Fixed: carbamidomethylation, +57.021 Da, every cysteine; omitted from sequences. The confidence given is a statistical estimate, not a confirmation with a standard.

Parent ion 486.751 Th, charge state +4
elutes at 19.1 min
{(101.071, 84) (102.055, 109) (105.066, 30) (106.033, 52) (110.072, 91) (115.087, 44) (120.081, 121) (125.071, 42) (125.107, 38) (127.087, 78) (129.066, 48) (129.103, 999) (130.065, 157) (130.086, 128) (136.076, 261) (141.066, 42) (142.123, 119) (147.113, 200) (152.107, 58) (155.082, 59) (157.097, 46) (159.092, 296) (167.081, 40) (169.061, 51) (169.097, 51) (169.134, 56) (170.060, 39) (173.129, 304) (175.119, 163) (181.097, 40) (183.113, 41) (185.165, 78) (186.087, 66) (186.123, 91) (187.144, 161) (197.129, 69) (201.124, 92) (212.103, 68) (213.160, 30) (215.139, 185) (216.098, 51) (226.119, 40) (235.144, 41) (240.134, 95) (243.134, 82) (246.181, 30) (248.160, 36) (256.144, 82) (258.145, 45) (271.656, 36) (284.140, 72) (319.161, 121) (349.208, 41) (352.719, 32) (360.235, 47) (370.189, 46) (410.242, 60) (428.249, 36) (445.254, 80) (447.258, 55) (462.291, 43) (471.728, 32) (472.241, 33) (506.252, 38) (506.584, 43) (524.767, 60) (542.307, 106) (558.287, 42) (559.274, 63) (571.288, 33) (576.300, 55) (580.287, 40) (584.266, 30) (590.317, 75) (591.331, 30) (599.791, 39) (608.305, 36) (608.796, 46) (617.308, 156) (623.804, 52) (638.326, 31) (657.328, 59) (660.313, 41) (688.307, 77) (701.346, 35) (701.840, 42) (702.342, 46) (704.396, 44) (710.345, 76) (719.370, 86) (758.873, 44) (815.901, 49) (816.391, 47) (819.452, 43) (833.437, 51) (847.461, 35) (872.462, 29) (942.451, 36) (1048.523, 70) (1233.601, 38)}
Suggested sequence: LTVGGPWGQSQEKEKGDK
Match probability: 0.99
Chemical formula: C84H134N24O29 | Matched intensity: 48% | Protein: FYN-binding protein 1 (FYB1, O15117) | Neutral mass: 1942.975 Da
Assigned peaks:
y1+ +K	147.113
y3+ +GD	319.161
y4+ +K	447.258
y5+ +E	576.300
y6+ +K	704.396
y7+ +E	833.437
y9+ +SQ	1048.523
y9++	524.767
y11+ +GQ	1233.601
y11++	617.308
y12++ +W	710.345
y13++ +P	758.873
y13+++	506.252
y15++ +GG	815.901
b2+ +LT	215.139
b5+ +VGG	428.249
y1-H2O+	129.103
y1-NH3+	130.086
y5-H2O+	558.287
y5-NH3+	559.274
y8-H2O++	472.241
y10-NH3++	580.287
y11-H2O++	608.305
y11-NH3++	608.796
y12-H2O++	701.346
y12-NH3++	701.840
b2-H2O+	197.129
b5-H2O+	410.242
a2+	187.144
int(GGP)	212.103
int(TVG-H2O)	240.134
int(TVG)	258.145
immonium Q	101.071
immonium E	102.055
immonium W	159.092
y13+++ isotope	506.584
y12-NH3++ isotope	702.342

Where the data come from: Species of origin: Homo sapiens. Sample conditions: material: peripheral blood mononuclear cells; treatment: inflammatory stimulation; extract: nuclear proteins; method: Q Exactive LC-MS/MS. The peptides result from digestion with trypsin. Fragmentation type: HCD.